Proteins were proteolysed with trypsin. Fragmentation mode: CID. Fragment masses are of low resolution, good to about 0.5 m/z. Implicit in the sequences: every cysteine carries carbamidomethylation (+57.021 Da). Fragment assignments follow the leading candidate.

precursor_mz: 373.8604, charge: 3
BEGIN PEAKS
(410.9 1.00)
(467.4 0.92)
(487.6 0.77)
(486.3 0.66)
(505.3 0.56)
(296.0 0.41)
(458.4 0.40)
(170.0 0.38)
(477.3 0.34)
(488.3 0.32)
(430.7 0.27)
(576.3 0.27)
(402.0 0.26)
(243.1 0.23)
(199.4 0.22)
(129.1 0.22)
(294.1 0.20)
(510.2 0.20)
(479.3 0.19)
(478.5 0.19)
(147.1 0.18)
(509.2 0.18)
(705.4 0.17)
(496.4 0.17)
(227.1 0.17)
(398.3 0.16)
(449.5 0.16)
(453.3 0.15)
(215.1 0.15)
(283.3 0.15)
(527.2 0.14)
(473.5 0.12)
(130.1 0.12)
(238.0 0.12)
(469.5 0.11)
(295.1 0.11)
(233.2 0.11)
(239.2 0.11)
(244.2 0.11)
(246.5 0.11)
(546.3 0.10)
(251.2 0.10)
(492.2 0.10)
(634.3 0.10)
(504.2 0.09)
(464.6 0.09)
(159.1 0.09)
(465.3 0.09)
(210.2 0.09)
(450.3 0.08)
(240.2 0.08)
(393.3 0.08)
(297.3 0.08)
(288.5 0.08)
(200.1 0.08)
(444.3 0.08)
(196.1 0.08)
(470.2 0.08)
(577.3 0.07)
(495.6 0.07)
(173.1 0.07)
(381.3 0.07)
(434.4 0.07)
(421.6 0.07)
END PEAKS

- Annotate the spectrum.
  147.1 [y1 +K], 398.3 [y3 +NH], 527.2 [y4 +E], 410.9 [y7^2 +HGV], 467.4 [y8^2 +I], 297.3 [b5^2], 487.6 [b8^2 +ENH], 129.1 [y1-H2O], 381.3 [y3-NH3], 159.1 [immonium W]

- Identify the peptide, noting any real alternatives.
  WIHGVENHK
Match confidence: 0.95
Alternative assignments: n/a

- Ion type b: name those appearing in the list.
  b5 and b8.

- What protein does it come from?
  Exonuclease (B9G79_03145, A0A1Z3N582, Bdellovibrio bacteriovorus), residues 131 to 139 (shared; other genes: 3).